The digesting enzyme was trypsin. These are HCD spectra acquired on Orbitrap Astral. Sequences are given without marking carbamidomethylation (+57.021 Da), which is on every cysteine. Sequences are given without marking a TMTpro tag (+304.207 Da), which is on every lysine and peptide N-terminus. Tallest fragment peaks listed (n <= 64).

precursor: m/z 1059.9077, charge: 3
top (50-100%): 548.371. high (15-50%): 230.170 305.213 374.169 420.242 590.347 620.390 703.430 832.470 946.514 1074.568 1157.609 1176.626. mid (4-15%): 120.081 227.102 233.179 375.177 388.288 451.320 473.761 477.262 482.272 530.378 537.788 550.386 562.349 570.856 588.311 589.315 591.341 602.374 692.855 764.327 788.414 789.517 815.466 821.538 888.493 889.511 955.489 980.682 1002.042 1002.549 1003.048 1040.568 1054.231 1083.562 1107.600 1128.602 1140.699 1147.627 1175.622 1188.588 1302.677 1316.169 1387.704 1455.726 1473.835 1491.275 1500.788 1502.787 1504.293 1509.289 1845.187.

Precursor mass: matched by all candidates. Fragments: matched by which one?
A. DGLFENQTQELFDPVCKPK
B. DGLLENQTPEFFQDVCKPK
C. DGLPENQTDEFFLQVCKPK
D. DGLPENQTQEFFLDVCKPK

B, that is, DGLLENQTPEFFQDVCKPK.

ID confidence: 99%
Identified fragments:
- y2, 548.371
- b3, 590.347
- b4, 703.430
- y5^2+, 620.390
- b5, 832.470
- internal PEF, 374.169
- cleaved tag, 305.213
- b7, 1074.568
- b1, 420.242
- b8-18, 1157.609
- b6, 946.514
- b8 iso1, 1176.626
- b8, 1175.622
- p-17^3+, 1054.231
- y11^2+ iso2, 1003.048
- b2, 477.262
- internal PE, 227.102
- y4, 1140.699
- a3, 562.349
- y1, 451.320
- y11^2+ iso1, 1002.549
- y8^2+, 815.466
- internal PEFFQD, 764.327
- a8, 1147.627
- y3, 980.682
- y13-18^2+, 1107.600
- F immonium, 120.081
- y4^2+, 570.856
- y11^2+, 1002.042